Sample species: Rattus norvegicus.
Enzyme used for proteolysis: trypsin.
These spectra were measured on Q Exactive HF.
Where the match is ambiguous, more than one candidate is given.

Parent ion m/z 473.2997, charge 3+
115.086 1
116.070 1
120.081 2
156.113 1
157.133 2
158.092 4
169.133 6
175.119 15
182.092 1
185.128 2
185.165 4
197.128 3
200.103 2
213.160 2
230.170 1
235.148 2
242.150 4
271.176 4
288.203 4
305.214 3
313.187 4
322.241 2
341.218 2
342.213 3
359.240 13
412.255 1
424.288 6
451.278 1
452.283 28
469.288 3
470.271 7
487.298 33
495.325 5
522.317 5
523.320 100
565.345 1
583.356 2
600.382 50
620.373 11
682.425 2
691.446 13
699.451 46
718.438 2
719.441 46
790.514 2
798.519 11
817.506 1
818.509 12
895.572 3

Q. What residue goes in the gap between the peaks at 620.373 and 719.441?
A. A difference of 99.068 is observed; it matches valine (V), residue mass 99.068.

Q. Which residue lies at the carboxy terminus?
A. R (arginine).

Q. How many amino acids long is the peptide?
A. The peptide has 10 residues.

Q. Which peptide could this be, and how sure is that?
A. (tmtpro)-FAPVVLQALR - 99%

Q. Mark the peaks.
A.
- imm F, 120.081
- int(AL-28), 157.133
- y1-17, 158.092
- int(PV-28), 169.133
- y1, 175.119
- int(AL), 185.128
- int(VL-28), 185.165
- int(PV), 197.128
- int(QA), 200.103
- int(VL), 213.160
- int(LQ), 242.150
- y2-17, 271.176
- y2, 288.203
- whole tag, 305.214
- int(LQA), 313.187
- int(VLQ), 341.218
- y3-17, 342.213
- y3, 359.240
- int(VLQA), 412.255
- a1, 424.288
- b1, 452.283
- y4-18, 469.288
- y4-17, 470.271
- y4, 487.298
- a2, 495.325
- b2, 523.320
- y5-17, 583.356
- y5, 600.382
- b3, 620.373
- y6-17, 682.425
- a4, 691.446
- y6, 699.451
- b4, 719.441
- a5, 790.514
- y7, 798.519
- b5, 818.509
- y8, 895.572